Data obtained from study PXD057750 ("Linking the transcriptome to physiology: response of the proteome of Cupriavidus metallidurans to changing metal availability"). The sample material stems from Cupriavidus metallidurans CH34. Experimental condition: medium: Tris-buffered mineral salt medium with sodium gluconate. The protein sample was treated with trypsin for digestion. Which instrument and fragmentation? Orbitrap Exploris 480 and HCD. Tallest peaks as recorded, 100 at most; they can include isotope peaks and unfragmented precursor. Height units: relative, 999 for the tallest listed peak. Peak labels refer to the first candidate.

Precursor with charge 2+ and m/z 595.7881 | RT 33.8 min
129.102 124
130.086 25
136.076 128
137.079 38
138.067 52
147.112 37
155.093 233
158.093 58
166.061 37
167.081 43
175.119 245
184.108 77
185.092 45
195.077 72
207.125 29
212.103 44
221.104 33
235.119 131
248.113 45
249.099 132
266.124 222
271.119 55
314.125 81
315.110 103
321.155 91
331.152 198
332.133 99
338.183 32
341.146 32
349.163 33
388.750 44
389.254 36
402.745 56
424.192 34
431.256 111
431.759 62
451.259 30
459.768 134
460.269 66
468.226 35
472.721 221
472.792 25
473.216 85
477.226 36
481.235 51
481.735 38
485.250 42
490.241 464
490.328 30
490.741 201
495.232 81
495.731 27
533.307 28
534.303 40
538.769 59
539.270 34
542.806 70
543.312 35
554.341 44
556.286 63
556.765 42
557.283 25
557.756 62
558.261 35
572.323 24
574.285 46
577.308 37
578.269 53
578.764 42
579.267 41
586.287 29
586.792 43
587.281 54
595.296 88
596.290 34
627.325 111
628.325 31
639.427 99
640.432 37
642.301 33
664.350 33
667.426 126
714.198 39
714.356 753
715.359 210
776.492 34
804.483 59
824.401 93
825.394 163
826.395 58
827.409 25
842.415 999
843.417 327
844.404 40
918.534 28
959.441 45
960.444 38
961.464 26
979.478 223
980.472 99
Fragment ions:
- imm Y, 136.076
- imm Y M+1, 137.079
- y1-NH3, 158.093
- y1, 175.119
- a2, 184.108
- b2-NH3, 195.077
- PH-CO internal, 207.125
- b2, 212.103
- PH internal, 235.119
- HQ internal, 266.124
- y2-NH3, 321.155
- b3-H2O, 331.152
- b3-NH3, 332.133
- y2, 338.183
- b3, 349.163
- HQSA internal, 424.192
- y3-NH3, 468.226
- b4, 477.226
- y8-H2O++, 481.235
- y8-H2O++ M+1, 481.735
- y3, 485.250
- y8++, 490.241
- y8++ M+1, 490.741
- y9++, 538.769
- y9++ M+1, 539.270
- y4, 556.286
- precursor-NH3++, 587.281
- y5, 627.325
- y5 M+1, 628.325
- y6, 714.356
- y6 M+1, 715.359
- y7-H2O, 824.401
- y7-NH3, 825.394
- y7-NH3 M+1, 826.395
- y7, 842.415
- y7 M+1, 843.417
- y8-H2O, 961.464
- y8, 979.478
Call: NPHQSAAFYR, probability 0.99
PTMs: none | Precursor mass error: -1.0 ppm | Explained intensity: 61% | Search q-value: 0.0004 | Neutral mass: 1189.562 Da | Specificity: one end was not made by the enzyme